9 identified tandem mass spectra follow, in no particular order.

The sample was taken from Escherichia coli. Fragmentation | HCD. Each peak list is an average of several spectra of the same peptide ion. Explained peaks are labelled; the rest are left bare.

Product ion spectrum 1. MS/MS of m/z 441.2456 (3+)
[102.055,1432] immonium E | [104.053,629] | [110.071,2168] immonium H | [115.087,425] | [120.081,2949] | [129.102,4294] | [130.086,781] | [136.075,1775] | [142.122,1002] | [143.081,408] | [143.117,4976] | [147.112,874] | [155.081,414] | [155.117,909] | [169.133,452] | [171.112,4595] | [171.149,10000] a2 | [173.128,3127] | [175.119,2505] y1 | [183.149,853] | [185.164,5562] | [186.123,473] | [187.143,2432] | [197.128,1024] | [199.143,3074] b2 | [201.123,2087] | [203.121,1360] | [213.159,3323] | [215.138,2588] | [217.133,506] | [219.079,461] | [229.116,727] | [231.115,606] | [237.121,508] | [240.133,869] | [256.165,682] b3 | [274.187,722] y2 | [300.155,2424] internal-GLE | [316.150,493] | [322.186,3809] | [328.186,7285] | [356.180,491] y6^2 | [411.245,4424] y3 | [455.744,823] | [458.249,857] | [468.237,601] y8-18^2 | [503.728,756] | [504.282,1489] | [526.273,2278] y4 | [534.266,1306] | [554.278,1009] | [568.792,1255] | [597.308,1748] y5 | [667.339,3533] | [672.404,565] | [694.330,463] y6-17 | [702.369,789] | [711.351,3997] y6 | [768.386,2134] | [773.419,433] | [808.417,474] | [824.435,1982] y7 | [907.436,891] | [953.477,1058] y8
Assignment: VVGLEINAN[Deamidated]HVR
Probability: 99%

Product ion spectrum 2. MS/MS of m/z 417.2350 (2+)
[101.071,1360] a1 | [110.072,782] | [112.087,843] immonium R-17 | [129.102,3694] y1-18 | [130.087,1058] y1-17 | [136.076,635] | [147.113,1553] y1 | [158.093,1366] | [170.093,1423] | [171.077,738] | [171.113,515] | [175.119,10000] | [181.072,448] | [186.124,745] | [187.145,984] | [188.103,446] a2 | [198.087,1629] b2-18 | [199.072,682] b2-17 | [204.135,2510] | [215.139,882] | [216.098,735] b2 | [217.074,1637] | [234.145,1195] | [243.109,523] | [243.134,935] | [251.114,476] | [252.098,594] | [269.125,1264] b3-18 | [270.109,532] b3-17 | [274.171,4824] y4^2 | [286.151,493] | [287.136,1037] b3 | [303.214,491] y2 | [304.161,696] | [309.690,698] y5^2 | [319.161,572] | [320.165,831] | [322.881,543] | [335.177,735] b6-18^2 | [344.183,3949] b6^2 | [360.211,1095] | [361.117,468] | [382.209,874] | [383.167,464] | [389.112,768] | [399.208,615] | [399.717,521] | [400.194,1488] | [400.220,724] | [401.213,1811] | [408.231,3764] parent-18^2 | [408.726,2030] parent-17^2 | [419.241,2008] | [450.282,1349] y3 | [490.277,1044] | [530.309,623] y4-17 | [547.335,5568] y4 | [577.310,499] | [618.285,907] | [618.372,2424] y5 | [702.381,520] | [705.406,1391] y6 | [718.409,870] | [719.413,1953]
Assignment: QSAPFRK
Probability: 99%

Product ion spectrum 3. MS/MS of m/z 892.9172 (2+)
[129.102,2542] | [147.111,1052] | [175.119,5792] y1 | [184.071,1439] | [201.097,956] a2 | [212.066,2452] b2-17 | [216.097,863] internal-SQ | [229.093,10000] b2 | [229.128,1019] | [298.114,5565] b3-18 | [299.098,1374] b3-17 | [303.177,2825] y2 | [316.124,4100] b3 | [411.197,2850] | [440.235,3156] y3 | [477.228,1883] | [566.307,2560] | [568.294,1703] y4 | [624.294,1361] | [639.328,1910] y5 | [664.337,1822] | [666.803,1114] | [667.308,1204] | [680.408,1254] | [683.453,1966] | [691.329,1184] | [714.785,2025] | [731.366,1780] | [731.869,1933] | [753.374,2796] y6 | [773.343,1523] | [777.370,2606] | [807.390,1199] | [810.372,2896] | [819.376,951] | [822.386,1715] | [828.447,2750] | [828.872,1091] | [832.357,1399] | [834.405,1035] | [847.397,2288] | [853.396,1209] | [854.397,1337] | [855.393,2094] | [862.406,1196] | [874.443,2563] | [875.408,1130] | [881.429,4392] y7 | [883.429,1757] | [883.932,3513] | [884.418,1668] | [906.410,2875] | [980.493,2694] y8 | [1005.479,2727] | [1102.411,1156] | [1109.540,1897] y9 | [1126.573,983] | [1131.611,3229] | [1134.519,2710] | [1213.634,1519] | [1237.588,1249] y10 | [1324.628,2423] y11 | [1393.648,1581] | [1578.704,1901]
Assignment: NNSL[Dioxidation]SQEVQNAQHQR
Probability: 99%

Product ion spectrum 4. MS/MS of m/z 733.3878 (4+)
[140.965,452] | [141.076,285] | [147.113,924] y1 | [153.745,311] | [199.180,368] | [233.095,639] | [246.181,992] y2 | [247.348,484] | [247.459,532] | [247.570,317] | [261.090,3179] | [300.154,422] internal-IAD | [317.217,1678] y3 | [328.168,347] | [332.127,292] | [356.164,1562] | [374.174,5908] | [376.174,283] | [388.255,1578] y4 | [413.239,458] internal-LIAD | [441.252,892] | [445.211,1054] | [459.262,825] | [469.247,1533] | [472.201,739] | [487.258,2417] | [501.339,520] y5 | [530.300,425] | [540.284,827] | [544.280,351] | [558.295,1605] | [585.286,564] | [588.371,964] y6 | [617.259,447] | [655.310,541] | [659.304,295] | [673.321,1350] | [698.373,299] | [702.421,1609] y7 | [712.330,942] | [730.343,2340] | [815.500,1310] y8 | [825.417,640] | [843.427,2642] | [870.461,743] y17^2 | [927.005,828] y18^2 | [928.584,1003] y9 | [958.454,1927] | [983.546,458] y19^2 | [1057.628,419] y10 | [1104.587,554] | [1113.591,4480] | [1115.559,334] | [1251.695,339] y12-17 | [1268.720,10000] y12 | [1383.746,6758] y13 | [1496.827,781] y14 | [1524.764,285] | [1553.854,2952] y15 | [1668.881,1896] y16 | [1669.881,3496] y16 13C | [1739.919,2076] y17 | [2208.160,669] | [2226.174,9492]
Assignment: LQQYREM[Oxidation]LIADGIDPNELLNSLAAVK
Probability: 99%

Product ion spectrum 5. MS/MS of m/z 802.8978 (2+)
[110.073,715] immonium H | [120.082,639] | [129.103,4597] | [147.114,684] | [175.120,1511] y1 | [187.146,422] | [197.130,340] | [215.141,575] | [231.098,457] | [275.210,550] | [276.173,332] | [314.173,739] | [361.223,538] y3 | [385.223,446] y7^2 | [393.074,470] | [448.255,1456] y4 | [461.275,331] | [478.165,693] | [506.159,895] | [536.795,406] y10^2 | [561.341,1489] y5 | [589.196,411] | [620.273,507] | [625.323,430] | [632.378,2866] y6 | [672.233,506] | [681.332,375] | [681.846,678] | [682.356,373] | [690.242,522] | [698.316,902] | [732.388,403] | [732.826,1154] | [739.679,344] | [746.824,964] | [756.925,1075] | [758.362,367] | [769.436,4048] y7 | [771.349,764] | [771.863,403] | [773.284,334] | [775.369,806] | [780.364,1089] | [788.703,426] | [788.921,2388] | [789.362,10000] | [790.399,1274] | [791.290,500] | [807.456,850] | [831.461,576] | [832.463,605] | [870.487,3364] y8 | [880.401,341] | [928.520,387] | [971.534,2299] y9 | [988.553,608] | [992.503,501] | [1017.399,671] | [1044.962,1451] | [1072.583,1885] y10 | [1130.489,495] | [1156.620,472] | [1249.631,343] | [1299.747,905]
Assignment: ICGVC[Carbamidomethyl]TTTHALSSVR
Probability: 99%

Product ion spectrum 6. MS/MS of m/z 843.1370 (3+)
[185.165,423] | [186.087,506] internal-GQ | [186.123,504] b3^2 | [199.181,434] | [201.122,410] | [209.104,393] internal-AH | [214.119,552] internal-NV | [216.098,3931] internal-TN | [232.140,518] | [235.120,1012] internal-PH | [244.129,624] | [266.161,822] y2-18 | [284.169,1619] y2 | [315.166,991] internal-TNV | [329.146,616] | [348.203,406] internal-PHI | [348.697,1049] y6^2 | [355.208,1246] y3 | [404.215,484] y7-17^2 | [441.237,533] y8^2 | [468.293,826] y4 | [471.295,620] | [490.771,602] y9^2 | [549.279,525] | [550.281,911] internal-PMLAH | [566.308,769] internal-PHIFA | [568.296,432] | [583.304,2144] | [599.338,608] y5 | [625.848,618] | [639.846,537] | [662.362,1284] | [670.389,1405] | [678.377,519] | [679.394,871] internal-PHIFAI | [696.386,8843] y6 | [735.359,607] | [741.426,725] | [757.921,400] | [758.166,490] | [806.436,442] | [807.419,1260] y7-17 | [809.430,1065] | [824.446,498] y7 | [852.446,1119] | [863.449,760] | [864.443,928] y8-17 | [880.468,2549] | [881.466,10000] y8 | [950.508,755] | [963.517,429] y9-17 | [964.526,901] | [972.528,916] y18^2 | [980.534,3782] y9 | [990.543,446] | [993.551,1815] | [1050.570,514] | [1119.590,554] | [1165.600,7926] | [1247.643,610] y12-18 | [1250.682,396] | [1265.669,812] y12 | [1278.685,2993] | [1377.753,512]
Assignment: LRTNVPHIFAIGDIVGQPMLAHK
Probability: 99%

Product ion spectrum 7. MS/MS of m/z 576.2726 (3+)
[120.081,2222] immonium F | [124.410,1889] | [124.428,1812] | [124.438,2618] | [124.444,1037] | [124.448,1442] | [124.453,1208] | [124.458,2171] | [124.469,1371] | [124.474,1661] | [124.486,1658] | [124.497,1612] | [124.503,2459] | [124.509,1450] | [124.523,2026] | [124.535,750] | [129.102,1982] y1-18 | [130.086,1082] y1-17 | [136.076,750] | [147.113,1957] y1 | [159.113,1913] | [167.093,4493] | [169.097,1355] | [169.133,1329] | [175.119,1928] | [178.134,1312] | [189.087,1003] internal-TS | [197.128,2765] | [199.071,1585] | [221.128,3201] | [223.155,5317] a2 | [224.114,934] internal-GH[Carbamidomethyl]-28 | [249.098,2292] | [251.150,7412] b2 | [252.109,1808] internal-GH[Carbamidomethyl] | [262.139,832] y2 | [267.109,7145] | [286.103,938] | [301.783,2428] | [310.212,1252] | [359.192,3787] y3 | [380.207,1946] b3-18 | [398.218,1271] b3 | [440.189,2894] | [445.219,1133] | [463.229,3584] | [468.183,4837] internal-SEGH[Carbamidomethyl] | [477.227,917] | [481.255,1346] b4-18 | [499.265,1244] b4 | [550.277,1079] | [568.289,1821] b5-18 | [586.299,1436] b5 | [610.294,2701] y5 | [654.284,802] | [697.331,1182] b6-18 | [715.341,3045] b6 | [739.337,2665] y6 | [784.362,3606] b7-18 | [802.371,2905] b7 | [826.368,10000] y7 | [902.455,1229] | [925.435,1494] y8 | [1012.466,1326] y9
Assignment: HLFTSESVSEGH[Carbamidomethyl]PDK
Probability: 98%

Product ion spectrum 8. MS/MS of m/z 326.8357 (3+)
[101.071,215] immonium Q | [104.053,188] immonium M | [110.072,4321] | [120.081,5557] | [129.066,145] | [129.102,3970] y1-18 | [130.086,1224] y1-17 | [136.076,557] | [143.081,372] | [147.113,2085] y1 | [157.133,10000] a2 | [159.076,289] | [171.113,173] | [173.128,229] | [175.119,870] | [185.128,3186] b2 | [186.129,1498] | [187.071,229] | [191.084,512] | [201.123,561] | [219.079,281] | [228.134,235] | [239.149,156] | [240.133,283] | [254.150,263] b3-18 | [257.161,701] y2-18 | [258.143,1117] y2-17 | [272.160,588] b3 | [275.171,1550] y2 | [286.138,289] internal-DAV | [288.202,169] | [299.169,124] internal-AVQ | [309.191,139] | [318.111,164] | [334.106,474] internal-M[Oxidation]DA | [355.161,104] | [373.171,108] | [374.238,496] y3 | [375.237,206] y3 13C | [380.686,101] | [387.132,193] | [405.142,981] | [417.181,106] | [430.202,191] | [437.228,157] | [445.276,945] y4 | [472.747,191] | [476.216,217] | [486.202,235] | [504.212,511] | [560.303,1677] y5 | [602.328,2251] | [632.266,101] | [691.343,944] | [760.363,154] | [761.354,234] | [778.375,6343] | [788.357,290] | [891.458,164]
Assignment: ALSM[Oxidation]DAVQK
Probability: 99%

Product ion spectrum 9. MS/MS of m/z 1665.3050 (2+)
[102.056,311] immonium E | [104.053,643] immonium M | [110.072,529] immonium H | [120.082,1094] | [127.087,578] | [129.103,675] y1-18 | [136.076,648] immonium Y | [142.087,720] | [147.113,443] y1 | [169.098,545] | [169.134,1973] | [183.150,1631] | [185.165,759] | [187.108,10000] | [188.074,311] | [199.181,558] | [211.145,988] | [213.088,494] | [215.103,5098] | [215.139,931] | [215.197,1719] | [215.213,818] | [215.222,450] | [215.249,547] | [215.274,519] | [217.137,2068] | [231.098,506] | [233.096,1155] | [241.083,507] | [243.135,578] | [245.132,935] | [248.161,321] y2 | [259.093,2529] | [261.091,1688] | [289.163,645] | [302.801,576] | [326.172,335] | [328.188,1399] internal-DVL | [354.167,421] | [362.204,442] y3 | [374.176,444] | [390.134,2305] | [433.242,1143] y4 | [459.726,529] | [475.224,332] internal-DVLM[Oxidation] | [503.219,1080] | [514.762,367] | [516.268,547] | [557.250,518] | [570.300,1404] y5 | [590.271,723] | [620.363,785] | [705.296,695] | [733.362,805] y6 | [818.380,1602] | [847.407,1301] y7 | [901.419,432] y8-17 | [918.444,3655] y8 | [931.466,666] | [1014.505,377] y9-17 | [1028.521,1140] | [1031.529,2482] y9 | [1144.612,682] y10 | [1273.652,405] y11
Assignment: M[Oxidation]SYVEGLLSSNQKDVLM[Oxidation]EEIIANYHANTK
Probability: 90%